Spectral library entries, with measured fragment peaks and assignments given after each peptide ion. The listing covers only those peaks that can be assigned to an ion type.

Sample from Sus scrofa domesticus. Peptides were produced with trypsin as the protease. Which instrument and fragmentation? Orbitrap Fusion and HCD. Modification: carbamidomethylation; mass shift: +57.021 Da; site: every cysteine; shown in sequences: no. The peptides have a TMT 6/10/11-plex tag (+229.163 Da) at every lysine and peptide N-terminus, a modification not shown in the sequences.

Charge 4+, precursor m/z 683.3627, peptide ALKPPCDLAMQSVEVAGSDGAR
158.092 78 y1-NH3
175.118 160 y1
230.170 533 intact tag
303.177 389 y3
386.277 241 b3++
470.170 83 PPCD internal
562.257 405 y6
620.859 746 b7++
633.294 425 y7
677.400 501 b8++
712.919 999 b9++
732.360 242 y8
771.548 203 b3
778.439 243 b10++
842.466 134 b11++
861.404 246 y9
876.978 212 b12-H2O++
885.986 107 b12++
Reliability: 0.99

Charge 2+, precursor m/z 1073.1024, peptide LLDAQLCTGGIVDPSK
230.170 543 intact tag
315.259 139 a1
343.254 244 b1
376.276 246 y1
428.344 27 a2
456.338 95 b2
463.307 49 y2
542.350 27 y3-H2O
560.360 999 y3
571.365 379 b3
614.407 17 a4
642.401 132 b4
675.388 90 y4
742.463 60 a5
770.460 210 b5
774.453 51 y5
883.543 103 b6
1001.578 42 y8
1015.584 21 a7
1043.573 47 b7
1258.661 26 b10
1262.663 22 y10
1371.745 38 b11
1585.842 32 b13
Reliability: 0.99

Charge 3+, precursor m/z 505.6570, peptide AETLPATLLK
141.102 130 PA-CO internal
169.097 133 PA internal
187.144 140 TL-CO internal
215.139 37 TL internal
230.170 425 intact tag
252.134 275 PAT-H2O internal
270.145 105 PAT internal
273.212 34 a1
301.207 100 b1
376.275 971 y1
402.255 54 a2
430.250 336 b2
489.360 940 y2
503.302 145 a3
513.287 148 b3-H2O
531.297 856 b3
602.443 212 y3
616.386 253 a4
626.370 132 b4-H2O
644.381 999 b4
703.491 178 y4
741.434 51 b5
756.517 46 y5-H2O
774.527 64 y5
784.477 44 a6
812.470 160 b6
853.569 32 y6-H2O
895.507 148 b7-H2O
913.519 60 b7
Reliability: 0.99

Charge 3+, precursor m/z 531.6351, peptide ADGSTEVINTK
102.055 173 imm(E)
230.170 961 intact tag
301.207 56 b1
376.275 475 y1
416.234 137 b2
459.313 64 y2-H2O
473.255 79 b3
477.323 306 y2
542.278 59 b4-H2O
560.287 136 b4
573.354 83 y3-H2O
574.340 148 y3-NH3
591.366 526 y3
633.340 77 a5
643.325 207 b5-H2O
661.335 225 b5
687.422 68 y4-NH3
704.450 144 y4
762.383 233 a6
772.368 90 b6-H2O
790.377 999 b6
861.452 78 a7
889.446 285 b7
Reliability: 0.99